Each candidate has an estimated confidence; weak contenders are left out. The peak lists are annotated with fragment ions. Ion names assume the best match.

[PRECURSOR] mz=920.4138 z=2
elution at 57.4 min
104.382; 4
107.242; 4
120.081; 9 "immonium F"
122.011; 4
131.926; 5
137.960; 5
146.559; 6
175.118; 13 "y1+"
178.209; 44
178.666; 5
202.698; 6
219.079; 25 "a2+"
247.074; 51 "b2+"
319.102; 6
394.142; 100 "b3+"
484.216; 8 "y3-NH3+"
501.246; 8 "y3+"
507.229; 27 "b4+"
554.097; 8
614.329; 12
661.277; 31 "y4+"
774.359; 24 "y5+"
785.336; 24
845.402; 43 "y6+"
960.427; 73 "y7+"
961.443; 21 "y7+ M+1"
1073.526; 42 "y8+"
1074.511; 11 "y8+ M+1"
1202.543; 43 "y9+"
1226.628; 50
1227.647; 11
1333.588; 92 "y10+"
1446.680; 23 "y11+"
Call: DMFIMEIDAIC[Carbamidomethyl]YYR 99%
Modifications: carbamidomethylation on C11; Chemical formula: C82H122N18O24S3; Calculated mass: 1838.8042 Da; Precursor mass error: +4.8 ppm; Share of listed intensity explained: 77%; Bond coverage: 11 of 13; Precursor neutral mass: 1838.813 Da; Order taken from the database: D1-M2

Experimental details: Experimental condition: run type: standard; material: synthetic tryptic peptide pool. Instrument: Orbitrap Fusion ETD, HCD. Sample: chemically synthesised peptides.